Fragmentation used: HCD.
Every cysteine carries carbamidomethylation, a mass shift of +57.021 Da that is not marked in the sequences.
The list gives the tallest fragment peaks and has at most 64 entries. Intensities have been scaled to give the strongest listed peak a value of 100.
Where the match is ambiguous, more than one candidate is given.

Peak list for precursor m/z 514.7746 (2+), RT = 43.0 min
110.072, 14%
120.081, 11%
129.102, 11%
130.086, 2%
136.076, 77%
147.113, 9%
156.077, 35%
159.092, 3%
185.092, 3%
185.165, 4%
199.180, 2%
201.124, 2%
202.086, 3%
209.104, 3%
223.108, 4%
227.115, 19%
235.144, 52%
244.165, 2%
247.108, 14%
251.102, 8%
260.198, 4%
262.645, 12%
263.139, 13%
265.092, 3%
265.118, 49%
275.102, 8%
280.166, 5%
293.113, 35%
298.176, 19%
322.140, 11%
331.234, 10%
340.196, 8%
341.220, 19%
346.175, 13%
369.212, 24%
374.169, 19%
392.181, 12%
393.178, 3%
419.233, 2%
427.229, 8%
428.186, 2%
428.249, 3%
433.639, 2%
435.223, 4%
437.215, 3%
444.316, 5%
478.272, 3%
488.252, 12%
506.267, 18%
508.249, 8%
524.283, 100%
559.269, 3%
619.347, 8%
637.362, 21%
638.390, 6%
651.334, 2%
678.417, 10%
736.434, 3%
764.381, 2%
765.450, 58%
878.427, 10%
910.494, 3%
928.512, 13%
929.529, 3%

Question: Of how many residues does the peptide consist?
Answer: Peptide length = 9 residues.

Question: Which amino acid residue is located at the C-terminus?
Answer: Histidine (H).

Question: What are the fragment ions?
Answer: y1+ = 156.08, y2+ = 227.12, y3+ = 340.20, y4+ = 427.23, y5+ = 524.28, y5++ = 262.65, y6+ = 637.36, y7+ = 736.43, b2+ = 293.11, b3+ = 392.18, y2-H2O+ = 209.10, b2-H2O+ = 275.10, b3-H2O+ = 374.17, a2+ = 265.12, int(PS) = 185.09, int(SL) = 201.12, int(YV-CO) = 235.14, int(YV) = 263.14, int(IPS-H2O) = 280.17, int(IPS) = 298.18, int(PSLA) = 369.21, imm(H) = 110.07, imm(Y) = 136.08

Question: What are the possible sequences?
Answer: EYVIPSLAH
Assignment confidence: 99%

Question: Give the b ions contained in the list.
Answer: b2 and b3.